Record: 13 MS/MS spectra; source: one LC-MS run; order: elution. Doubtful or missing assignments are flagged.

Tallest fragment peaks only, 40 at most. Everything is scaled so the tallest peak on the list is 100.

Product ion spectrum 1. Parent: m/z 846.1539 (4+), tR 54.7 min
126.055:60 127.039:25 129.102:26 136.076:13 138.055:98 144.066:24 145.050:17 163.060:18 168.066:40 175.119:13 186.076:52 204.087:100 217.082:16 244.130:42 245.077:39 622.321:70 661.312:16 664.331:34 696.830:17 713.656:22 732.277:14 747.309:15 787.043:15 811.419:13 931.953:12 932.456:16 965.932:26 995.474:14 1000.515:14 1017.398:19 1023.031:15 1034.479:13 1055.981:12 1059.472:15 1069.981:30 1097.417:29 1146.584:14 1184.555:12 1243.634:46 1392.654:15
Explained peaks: 244.130: y2; 622.321: y12^2+; 661.312: b14^2+; 664.331: y6; 696.830: b15^2+; 713.656: b22^3+; 965.932: b20^2+; 995.474: y19^2+; 1069.981: b22^2+; 1146.584: y11; 1184.555: b13; 1243.634: y12; 1392.654: b15
Candidate peptides: {"KGEEEGVGGVGANHAPPDDNHAPPAADKPPPEPQ": 0.90}
Elemental formula: C144H217N43O52 | Calculated mass: 3380.5658 Da | Share of listed intensity explained: 33%

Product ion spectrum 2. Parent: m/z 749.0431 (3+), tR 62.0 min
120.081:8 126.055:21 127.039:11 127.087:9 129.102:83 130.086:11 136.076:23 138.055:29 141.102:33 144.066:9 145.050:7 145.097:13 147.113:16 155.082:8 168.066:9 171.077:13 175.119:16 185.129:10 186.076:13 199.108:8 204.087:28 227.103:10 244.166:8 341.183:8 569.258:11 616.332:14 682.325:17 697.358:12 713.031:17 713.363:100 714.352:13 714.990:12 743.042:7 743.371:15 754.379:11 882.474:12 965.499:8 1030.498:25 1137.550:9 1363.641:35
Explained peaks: 120.081: imm. F; 129.102: y1-18; 130.086: y1-17; 147.113: y1; 341.183: int PDK; 569.258: int PEDNL; 616.332: y5; 682.325: y12^2+; 697.358: int PEDNLK; 714.352: b12^2+; 743.042: p-18^3+; 743.371: p-17^3+; 754.379: b6; 882.474: b7; 965.499: y8; 1030.498: y18^2+; 1137.550: y10; 1363.641: y12
Candidate peptides: {"[Carbamidomethyl]-KPEDNLKPEGDFTTPDKEK": 0.20, "KPED[Carbamidomethyl]NLKPEGDFTTPDKEK": 0.05, "KPEDNLK[Carbamidomethyl]PEGDFTTPDKEK": 0.05, "KPE[Carbamidomethyl]DNLKPEGDFTTPDKEK": 0.05}
The peaks do not settle the modification site.

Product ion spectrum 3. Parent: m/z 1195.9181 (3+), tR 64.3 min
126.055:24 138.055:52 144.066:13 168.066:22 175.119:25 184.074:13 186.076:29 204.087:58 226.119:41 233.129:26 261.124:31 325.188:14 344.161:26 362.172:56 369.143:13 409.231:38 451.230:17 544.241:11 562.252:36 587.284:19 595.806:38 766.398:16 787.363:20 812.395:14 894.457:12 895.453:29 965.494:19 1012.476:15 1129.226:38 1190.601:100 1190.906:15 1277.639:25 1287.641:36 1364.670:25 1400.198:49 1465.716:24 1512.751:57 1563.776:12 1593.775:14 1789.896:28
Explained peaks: 175.119: y1; 226.119: int PQ; 233.129: int PY-28; 261.124: int PY; 325.188: int PVQ; 344.161: int PYT-18; 362.172: int PYT; 409.231: y3; 451.230: int PQPQ; 544.241: b5-18; 562.252: b5; 587.284: int PYTPQ; 595.806: y11^2+; 766.398: y6; 787.363: b7; 894.457: y7; 895.453: y17^2+; 965.494: y8; 1012.476: b9; 1129.226: y31^3+; 1190.601: y11; 1277.639: y12; 1287.641: y24^2+; 1364.670: y13; 1400.198: y26^2+; 1465.716: y14; 1512.751: y28^2+; 1593.775: y15; 1789.896: y17
Candidate peptides: {"AEPYTPQPQPQTQTQTPVQTSSPGAAQTQQPHR": 0.90}
Elemental formula: C152H237N47O54 | Calculated mass: 3584.7244 Da | Share of listed intensity explained: 77%

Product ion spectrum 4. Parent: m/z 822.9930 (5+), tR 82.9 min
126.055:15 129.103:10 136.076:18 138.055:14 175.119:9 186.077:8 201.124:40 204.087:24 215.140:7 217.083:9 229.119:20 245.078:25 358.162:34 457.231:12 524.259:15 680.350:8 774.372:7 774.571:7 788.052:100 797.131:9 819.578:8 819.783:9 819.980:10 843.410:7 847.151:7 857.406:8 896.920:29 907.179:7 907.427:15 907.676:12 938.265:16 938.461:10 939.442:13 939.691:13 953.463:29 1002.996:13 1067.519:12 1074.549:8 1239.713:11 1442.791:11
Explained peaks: 136.076: imm. Y; 175.119: y1; 217.083: a2; 245.078: b2; 358.162: b3; 524.259: y4; 680.350: y6; 819.578: p-17^5+; 819.783: p-17^5+ iso1; 819.980: p-17^5+ iso2; 843.410: y7
Candidate peptides: {"DEIQNQAYQSVSSSH[Carbamidomethyl]GHGHGVSSHYGPPAPVYGVPHDR": 0.10, "DEIQNQAYQSVSSSHGHGH[Carbamidomethyl]GVSSHYGPPAPVYGVPHDR": 0.10, "DEIQNQAYQSVSSSHGH[Carbamidomethyl]GHGVSSHYGPPAPVYGVPHDR": 0.10, "DEIQNQAYQSVSSSHGHGHGVSSH[Carbamidomethyl]YGPPAPVYGVPHDR": 0.10}
The peaks do not settle the modification site.

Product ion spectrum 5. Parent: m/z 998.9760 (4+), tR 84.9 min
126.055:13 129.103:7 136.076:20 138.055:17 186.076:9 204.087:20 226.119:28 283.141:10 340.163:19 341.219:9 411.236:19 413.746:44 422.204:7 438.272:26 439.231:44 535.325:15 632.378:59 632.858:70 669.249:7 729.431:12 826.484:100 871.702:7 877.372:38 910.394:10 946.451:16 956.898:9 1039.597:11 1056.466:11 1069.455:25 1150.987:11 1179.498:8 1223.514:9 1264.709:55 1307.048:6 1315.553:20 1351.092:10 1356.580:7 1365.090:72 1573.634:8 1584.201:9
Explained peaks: 129.103: y1-18; 136.076: imm. Y; 226.119: int PQ; 283.141: int PQG; 340.163: int PQGG; 341.219: y3; 413.746: y8^2+; 438.272: y4; 439.231: int PQGGV; 535.325: y5; 632.378: y6; 632.858: y13^2+; 729.431: y7; 826.484: y8; 877.372: b25^3+; 910.394: b26^3+; 956.898: b18^2+; 1039.597: y11; 1056.466: b31^3+; 1069.455: b20^2+; 1150.987: b21^2+; 1179.498: b22^2+; 1264.709: y13; 1307.048: b25-17^2+; 1315.553: b25^2+; 1356.580: b26-17^2+; 1365.090: b26^2+; 1573.634: b14; 1584.201: b31^2+
Candidate peptides: {"SAED[Methyl]HEQANYGGYHPQGGPQYGSQGVPQGGVPPPPPPPK": 0.10, "SAE[Methyl]DHEQANYGGYHPQGGPQYGSQGVPQGGVPPPPPPPK": 0.10, "SAEDHE[Methyl]QANYGGYHPQGGPQYGSQGVPQGGVPPPPPPPK": 0.10}
The peaks do not settle the modification site.

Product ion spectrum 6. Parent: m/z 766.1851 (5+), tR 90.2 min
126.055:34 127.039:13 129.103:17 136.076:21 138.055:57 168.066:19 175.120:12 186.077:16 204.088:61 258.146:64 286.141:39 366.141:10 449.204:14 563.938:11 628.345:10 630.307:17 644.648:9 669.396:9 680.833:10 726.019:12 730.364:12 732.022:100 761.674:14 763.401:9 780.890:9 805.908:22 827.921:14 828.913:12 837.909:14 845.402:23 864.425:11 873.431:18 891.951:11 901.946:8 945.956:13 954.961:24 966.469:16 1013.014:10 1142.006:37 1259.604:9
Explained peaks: 129.103: y1-18; 563.938: b16^3+; 644.648: b18^3+; 669.396: y6; 763.401: y14^2+; 827.921: y15^2+; 845.402: b16^2+; 891.951: y16^2+; 901.946: b17^2+; 966.469: b18^2+; 1013.014: y18^2+
Candidate peptides: {"KNNPKPEHSN[Deamidated]GSVNQGIELQEQTDLGDVQPKPEAK": 0.35, "KN[Deamidated]NPKPEHSNGSVNQGIELQEQTDLGDVQPKPEAK": 0.05, "KNN[Deamidated]PKPEHSNGSVNQGIELQEQTDLGDVQPKPEAK": 0.05, "KNNPKPEHSNGSVN[Deamidated]QGIELQEQTDLGDVQPKPEAK": 0.05}
The peaks do not settle the modification site.

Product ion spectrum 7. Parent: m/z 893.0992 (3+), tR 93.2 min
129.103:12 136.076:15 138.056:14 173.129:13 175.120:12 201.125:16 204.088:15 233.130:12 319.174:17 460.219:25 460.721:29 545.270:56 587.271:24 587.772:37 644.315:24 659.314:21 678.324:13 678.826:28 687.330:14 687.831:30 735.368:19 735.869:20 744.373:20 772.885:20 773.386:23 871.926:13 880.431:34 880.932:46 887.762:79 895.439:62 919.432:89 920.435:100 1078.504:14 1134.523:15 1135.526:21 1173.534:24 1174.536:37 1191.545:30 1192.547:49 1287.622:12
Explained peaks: 129.103: y1-18; 136.076: imm. Y; 587.271: y10-18^2+; 587.772: y10-18^2+ iso1; 1134.523: y9; 1135.526: y9 iso1; 1173.534: y10-18; 1174.536: y10-18 iso1; 1191.545: y10; 1192.547: y10 iso1
Candidate peptides: {"LQDLTQN[Deamidated]IYEKHGNESHVYEEK via the M+2 peak": 0.25, "LQDLTQNIYEKHGNESHVYEEK via the M+3 peak": 0.15, "LQ[Deamidated]DLTQNIYEKHGNESHVYEEK via the M+2 peak": 0.10, "LQDLTQ[Deamidated]NIYEKHGNESHVYEEK via the M+2 peak": 0.05}
The 1 Da shift has two readings: isotope or deamidation.

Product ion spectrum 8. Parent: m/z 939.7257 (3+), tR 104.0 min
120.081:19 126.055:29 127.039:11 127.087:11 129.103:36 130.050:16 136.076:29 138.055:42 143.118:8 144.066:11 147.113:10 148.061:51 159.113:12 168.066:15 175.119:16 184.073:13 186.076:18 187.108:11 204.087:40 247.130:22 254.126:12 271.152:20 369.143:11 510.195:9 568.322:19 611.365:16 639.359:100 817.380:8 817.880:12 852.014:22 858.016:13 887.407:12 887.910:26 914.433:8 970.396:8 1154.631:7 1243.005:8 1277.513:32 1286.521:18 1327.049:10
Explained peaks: 120.081: imm. F; 130.050: y1-18; 148.061: y1; 247.130: y2; 254.126: b2-17; 271.152: b2; 568.322: b5; 611.365: a6; 639.359: b6; 1277.513: b25-17^2+; 1327.049: b26-17^2+
Candidate peptides: {"NRPSLAPGGGSGDES[Phospho]FDDVNDTTNSVE": 0.25, "NRPSLAPGGGS[Phospho]GDESFDDVNDTTNSVE": 0.15, "NRPSLAPGGGSGDESFDDVNDTT[Phospho]NSVE": 0.05, "NRPSLAPGGGSGDESFDDVNDT[Phospho]TNSVE": 0.05}
The peaks do not settle the modification site.

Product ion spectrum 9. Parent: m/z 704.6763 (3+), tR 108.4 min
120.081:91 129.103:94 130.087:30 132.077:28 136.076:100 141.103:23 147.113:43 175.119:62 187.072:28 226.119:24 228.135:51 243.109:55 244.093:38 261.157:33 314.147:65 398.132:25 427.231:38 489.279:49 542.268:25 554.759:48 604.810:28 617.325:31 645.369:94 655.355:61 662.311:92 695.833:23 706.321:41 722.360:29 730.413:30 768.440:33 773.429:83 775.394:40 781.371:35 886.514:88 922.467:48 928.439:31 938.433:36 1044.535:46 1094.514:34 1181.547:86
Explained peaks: 120.081: imm. F; 175.119: y1; 542.268: b4; 655.355: b5; 662.311: y6-18; 768.440: b6; 781.371: y7; 928.439: y8
Candidate peptides: {"[Carbamidomethyl]-RVDNIITEGEFTDTTTSR": 0.35}

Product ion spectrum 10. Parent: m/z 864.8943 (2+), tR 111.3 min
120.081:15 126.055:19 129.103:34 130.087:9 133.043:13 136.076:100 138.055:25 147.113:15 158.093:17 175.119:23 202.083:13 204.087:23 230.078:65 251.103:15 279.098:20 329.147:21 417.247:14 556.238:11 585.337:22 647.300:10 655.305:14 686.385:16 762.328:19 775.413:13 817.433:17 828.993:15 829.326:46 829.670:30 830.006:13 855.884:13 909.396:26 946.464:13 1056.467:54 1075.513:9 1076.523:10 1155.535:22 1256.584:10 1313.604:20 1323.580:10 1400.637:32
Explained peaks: 120.081: imm. F; 129.103: y1-18; 130.087: y1-17; 147.113: y1; 202.083: a2; 230.078: b2; 329.147: b3; 556.238: b6-18; 647.300: y5; 655.305: b7-18; 762.328: y6; 855.884: p-18^2+; 909.396: y7; 1056.467: y8; 1155.535: y9; 1256.584: y10; 1313.604: y11; 1400.637: y12
Candidate peptides: {"[Carbamidomethyl]-GDVSGTVFFDQQDEK": 0.65, "GD[Carbamidomethyl]VSGTVFFDQQDEK": 0.05}
The peaks do not settle the modification site.

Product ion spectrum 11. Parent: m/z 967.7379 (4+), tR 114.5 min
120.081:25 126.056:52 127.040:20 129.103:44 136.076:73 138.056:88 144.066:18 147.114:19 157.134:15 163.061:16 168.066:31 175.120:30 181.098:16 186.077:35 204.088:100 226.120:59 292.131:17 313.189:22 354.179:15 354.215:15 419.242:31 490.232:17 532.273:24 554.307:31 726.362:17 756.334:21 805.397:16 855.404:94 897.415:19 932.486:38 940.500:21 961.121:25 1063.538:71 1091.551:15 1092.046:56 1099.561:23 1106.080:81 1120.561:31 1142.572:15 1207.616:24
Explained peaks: none
Candidate peptides: unidentified

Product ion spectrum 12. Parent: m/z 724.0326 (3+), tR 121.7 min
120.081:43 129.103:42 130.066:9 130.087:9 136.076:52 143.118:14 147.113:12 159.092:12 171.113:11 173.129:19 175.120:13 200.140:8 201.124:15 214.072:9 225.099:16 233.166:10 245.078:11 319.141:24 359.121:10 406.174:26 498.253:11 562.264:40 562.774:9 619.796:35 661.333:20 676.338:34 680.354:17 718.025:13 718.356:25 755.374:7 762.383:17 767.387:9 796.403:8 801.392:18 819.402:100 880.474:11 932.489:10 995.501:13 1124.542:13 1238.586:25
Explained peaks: 120.081: imm. F; 129.103: y1-18; 130.087: y1-17; 147.113: y1; 200.140: a2; 498.253: b8^2+; 562.774: b9^2+; 619.796: b10^2+; 718.356: p-17^3+; 880.474: b7; 995.501: b8; 1124.542: b9; 1238.586: b10
Candidate peptides: {"INTKFFEDENTQELK[Carbamidomethyl]EK": 0.15, "INTKFFEDENTQE[Carbamidomethyl]LKEK": 0.10, "INTKFFEDENTQELKE[Carbamidomethyl]K": 0.10}
The peaks do not settle the modification site.

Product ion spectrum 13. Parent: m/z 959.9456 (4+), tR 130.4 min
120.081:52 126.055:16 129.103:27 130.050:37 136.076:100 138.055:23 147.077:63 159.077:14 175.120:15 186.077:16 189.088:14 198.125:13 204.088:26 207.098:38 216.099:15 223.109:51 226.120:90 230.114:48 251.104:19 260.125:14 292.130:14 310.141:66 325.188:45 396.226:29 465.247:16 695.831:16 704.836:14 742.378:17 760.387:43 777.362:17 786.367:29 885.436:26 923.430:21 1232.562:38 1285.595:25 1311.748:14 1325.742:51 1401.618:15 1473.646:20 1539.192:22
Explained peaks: 120.081: imm. F; 136.076: imm. Y; 189.088: y2-18; 207.098: y2; 223.109: a2; 230.114: int ASA; 251.104: b2; 260.125: y3-18; 325.188: int PQV; 396.226: int PQVA; 695.831: b13-18^2+; 704.836: b13^2+; 742.378: y8-18; 760.387: y8; 777.362: b14-18^2+; 786.367: b14^2+; 1473.646: b27-18^2+; 1539.192: b28^2+
Candidate peptides: {"SYTNTDGKPETITYFADETGYHAQGESIPQVASATS": 0.60}

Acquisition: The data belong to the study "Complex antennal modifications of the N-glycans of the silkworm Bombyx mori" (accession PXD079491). Sampled organism(s): Bombyx mori. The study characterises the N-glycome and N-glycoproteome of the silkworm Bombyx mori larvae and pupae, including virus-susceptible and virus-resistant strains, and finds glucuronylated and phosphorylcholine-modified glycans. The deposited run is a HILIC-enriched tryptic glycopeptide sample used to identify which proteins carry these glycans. Experimental condition: extract: HILIC glycopeptide enrichment, trypsin in-solution digest. Digestion of the proteins employed trypsin. How were the spectra acquired? On Q Exactive HF, using HCD.